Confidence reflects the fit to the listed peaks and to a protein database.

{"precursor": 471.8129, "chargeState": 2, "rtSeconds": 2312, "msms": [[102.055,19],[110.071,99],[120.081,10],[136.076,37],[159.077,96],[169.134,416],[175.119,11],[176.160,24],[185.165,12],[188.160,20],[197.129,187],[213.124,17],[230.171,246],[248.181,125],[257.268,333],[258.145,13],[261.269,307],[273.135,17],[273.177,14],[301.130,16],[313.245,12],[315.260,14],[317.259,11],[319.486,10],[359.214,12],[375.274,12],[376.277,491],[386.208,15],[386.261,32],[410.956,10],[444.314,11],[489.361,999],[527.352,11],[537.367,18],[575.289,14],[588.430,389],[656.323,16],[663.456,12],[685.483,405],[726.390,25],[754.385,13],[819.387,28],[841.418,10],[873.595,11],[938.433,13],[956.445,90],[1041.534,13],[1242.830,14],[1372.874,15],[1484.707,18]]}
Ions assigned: 376.277 y1 +K[TMT6plex] | 489.361 y2 +I | 588.430 y3 +V | 685.483 y4 +P | 159.077 b2 +TG | 258.145 b3 +V | 169.134 int. VP-CO | 197.129 int. VP | 230.171 intact tag
Top hit: TGVPVIK[TMT6plex]
Confidence: 0.95
Other candidates: -
Molecular formula: C41[13C]4H80N9[15N]O11
Calculated monoisotopic mass: 941.6113 Da
Precursor mass error: -0.0 ppm
Explained intensity: 68%
Cleavages seen: 5 of 6
Species: Bacillus subtilis
Residues the ladder does not order: T1-G2

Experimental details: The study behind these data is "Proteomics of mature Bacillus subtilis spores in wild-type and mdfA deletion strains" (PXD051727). Sample from Bacillus subtilis PY79. Conditions of this sample: strain: PY79; material: mature spores; extract: high pH reversed-phase peptide fraction; fraction: 3. The digest was prepared with trypsin. Acquired on Orbitrap Fusion.